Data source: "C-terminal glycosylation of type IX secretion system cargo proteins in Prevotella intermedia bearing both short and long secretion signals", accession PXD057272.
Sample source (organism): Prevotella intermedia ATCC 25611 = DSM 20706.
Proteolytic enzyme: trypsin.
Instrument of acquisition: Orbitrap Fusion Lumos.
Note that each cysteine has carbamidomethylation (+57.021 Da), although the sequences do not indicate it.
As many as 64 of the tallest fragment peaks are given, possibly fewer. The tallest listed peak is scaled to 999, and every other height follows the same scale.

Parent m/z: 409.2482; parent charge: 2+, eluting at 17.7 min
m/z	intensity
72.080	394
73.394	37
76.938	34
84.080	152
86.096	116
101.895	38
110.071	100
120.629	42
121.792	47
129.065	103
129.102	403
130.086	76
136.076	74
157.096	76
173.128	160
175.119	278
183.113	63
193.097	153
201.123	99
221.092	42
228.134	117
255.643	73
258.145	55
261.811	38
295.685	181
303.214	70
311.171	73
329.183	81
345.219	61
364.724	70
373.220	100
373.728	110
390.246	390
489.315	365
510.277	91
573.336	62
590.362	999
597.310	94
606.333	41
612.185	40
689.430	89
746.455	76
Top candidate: AGVTVSKR
Probability correct: 0.99
Not ruled out: none
Modified residues: none | Formula: C34H64N12O11 | Calculated mass: 816.4818 Da | Precursor mass error: +0.1 ppm | Explained intensity: 80% | Cleavages seen: 7 of 7
Fragment assignments: {"y1": 175.119, "y2": 303.214, "y3": 390.246, "y4": 489.315, "y5": 590.362, "y5^2": 295.685, "y6": 689.430, "y6^2": 345.219, "y7": 746.455, "y7^2": 373.728, "b2": 129.065, "b3": 228.134, "b4": 329.183, "y3-17": 373.220, "y5-17": 573.336, "y7-18^2": 364.724, "b4-18": 311.171, "internal GV-28": 129.102, "internal GV": 157.096, "internal VT-28": 173.128, "internal VT-18": 183.113, "internal VT": 201.123, "internal GVT": 258.145, "immonium V": 72.080, "immonium K-17": 84.080}